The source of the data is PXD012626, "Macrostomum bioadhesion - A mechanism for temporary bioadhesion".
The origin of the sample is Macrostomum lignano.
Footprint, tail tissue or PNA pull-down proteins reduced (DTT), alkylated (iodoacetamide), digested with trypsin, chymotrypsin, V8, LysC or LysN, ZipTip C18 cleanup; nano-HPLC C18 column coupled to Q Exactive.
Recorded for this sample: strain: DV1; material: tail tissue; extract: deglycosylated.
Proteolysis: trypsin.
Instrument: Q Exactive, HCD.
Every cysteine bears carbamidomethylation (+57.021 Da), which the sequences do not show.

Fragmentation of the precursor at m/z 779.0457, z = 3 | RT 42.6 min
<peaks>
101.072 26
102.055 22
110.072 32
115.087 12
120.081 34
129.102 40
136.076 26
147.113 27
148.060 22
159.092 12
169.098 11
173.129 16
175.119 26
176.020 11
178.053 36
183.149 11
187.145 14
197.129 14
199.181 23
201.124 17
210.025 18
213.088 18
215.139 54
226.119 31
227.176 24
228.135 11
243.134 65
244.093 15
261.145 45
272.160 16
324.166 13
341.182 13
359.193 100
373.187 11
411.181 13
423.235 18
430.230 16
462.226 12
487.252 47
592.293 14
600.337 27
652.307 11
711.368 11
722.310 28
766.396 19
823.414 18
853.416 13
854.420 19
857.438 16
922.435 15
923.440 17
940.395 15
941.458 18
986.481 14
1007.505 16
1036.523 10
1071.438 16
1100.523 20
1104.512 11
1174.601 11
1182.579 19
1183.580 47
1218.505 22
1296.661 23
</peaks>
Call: LEICHLGPDSLNEEQLGAPDK (confidence 0.99)
PTMs: only the fixed ones; Calculated monoisotopic mass: 2334.1162 Da; Mass error: -0.4 ppm; Cleavages seen: 11 of 20; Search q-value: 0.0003; Precursor neutral mass: 2334.115 Da; Residues whose order the peaks leave open: L1-E2, I3-L6, P8-L11, E14-Q15, P19-D20
Ions assigned:
* 147.113 = y1 +K
* 359.193 = y3 +PD
* 430.230 = y4 +A
* 487.252 = y5 +G
* 600.337 = y6 +L
* 857.438 = y8 +EQ
* 986.481 = y9 +E
* 1100.523 = y10 +N
* 243.134 = b2 +LE
* 766.396 = b6
* 823.414 = b7 +G
* 129.102 = y1-H2O
* 341.182 = y3-H2O
* 711.368 = y7-NH3
* 1104.512 = b10-H2O
* 215.139 = a2
* 226.119 = int(GAP)
* 411.181 = int(ICH)
* 101.072 = imm. Q
* 102.055 = imm. E
* 110.072 = imm. H